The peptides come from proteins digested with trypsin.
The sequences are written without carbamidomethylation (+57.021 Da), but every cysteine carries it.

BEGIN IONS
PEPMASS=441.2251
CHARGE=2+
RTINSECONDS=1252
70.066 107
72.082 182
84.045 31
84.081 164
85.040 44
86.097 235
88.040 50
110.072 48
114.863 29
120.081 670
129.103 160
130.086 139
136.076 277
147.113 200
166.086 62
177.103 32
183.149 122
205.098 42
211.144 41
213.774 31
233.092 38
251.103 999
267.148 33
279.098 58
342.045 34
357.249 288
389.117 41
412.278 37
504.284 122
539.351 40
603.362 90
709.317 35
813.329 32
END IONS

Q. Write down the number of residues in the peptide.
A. The peptide is 7 residues long.

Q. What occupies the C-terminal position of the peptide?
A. Residue: lysine (K).

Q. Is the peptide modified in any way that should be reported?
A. Yes, namely oxidation on M4.

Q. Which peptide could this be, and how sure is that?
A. DYVM(ox)PIK (prob. 98%)

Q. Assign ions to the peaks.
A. 70.066 = imm. P; 72.082 = imm. V; 84.081 = imm. K-NH3; 86.097 = imm. L/I; 88.040 = a1; 129.103 = y1-H2O; 130.086 = y1-NH3; 136.076 = imm. Y; 147.113 = y1; 183.149 = internal PI-CO; 211.144 = internal PI; 251.103 = a2; 279.098 = b2; 357.249 = y3; 504.284 = y4; 603.362 = y5

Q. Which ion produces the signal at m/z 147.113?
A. Assignment for m/z 147.113: y1, i.e. the last residue (K), charge 1+.

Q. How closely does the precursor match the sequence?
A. A theoretical m/z of 441.2255 puts the error at -0.9 ppm.

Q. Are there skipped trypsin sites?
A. Zero missed sites.

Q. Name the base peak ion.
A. The peak at m/z 251.103 is assigned to a2, which represents the first 2 residues (DY), charge 1+, minus CO.